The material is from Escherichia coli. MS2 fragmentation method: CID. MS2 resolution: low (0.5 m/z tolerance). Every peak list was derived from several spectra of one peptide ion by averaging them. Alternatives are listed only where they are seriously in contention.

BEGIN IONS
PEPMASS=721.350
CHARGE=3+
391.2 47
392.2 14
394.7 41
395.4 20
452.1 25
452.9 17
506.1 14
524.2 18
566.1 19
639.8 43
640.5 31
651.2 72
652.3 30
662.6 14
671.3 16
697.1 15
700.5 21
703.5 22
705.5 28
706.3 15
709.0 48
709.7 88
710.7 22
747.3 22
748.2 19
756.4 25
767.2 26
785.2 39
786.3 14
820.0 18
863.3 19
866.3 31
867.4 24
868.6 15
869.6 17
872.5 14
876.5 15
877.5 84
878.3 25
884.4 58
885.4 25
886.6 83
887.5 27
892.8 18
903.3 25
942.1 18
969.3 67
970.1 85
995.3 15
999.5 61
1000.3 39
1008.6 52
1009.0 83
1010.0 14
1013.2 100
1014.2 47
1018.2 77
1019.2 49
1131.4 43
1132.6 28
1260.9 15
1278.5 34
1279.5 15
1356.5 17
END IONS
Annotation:
ion	m/z
y17++	1013.2
b15++	886.6
y8	1018.2
y5	651.2
y16++	969.3
b17-H2O++	999.5
b8	884.4
b17++	1008.6
y8 isotope	1019.2
y3	391.2
y9	1131.4
y10++	639.8
y6++	394.7
b7	785.2
y10	1278.5
b8-H2O	866.3
y5 isotope	652.3
y9 isotope	1132.6
b7-H2O	767.2
b8 isotope	885.4
y7	903.3
b13++	756.4
y7++	452.1
b13-H2O++	747.3
y9++	566.1
b5	524.2
y13++	820.0
b12-H2O	1356.5
b6	671.3
y10 isotope	1279.5
y14++	876.5
b7 isotope	786.3
y3 isotope	392.2
b5-H2O	506.1
Suggested sequence: HSGELFNVFLDDHPYPFK 99%
Modifications: none; Chemical formula: C103H140N24O28; Calculated mass: 2161.0269 Da; Intensity explained: 58%; Cleavages seen: 14 of 17; Source protein: Xaa-Pro dipeptidase (pepQ, P21165); Residues: 34-51; Order not shown by the fragments: G3-E4, P14-Y15, P16-F17